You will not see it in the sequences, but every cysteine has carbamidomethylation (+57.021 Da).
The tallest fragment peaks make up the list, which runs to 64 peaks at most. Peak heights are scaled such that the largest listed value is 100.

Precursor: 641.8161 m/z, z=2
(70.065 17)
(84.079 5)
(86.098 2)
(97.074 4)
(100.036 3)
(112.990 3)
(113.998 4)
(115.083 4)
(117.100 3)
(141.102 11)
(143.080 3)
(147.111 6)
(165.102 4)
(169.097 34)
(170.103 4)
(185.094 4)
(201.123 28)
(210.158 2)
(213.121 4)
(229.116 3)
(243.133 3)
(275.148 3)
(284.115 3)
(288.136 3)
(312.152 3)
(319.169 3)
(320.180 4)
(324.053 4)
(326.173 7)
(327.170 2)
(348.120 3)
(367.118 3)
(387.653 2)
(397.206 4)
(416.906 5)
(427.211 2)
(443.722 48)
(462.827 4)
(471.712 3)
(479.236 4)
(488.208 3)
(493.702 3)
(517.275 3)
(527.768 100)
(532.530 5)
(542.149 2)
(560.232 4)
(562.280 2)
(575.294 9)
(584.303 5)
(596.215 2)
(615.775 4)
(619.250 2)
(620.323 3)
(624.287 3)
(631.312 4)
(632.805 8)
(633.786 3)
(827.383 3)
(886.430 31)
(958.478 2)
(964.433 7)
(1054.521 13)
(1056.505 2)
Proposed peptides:
1) DIPAPDVNTGQR | 90%
Mods: none | Chemical formula: C53H87N17O20 | Mass error: -10.7 ppm | Explained intensity: 68% | Source protein: Glutamate dehydrogenase (gdhA1, I3R4R5) | Residues: 141-152 | Organism: Haloferax mediterranei | Order not shown by the fragments: P5-V7, N8-R12
Ion assignments:
- immonium P, 70.065
- immonium L/I, 86.098
- internal PA-CO, 141.102
- internal PA, 169.097
- a2, 201.123
- b2, 229.116
- internal PDV, 312.152
- b3, 326.173
- b4, 397.206
- y8 2+, 443.722
- y9 2+, 479.236
- y10 2+, 527.768
- y5, 575.294
- y11 2+, 584.303
- p-H2O 2+, 632.805
- y8, 886.430
- y10, 1054.521

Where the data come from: Derived from Haloferax mediterranei ATCC 33500. The digesting enzyme was trypsin. Precursor fragmentation: CID.